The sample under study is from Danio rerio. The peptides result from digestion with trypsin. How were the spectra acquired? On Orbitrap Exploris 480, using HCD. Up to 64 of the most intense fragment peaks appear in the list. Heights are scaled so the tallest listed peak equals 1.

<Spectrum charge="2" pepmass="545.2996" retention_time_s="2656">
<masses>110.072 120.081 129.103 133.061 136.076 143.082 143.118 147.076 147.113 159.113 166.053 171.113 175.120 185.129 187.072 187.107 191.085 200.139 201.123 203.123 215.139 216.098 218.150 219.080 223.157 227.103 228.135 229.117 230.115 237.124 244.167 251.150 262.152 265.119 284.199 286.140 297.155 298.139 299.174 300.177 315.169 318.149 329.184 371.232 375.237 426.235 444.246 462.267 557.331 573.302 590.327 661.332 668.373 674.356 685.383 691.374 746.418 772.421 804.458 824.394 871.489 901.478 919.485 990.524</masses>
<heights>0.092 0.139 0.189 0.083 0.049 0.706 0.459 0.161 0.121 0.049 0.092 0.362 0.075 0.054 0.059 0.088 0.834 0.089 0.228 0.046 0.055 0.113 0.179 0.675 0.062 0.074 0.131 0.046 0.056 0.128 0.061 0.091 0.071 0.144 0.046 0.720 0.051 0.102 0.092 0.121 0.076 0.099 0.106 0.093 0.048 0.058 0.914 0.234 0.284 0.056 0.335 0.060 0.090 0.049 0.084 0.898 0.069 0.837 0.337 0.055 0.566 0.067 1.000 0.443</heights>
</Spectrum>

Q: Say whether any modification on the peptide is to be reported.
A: No.

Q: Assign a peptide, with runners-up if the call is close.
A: VADLTQSISR, 0.99

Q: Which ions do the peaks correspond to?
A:
ion	m/z
a2	143.118
b2	171.113
y1	175.120
y2	262.152
b3	286.140
internal QSI	329.184
y3	375.237
y4	462.267
y5-NH3	573.302
y5	590.327
y6	691.374
y7	804.458
y8-H2O	901.478
y8	919.485
y9	990.524

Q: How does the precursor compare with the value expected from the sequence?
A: +1.9 ppm, based on a calculated m/z of 545.2986.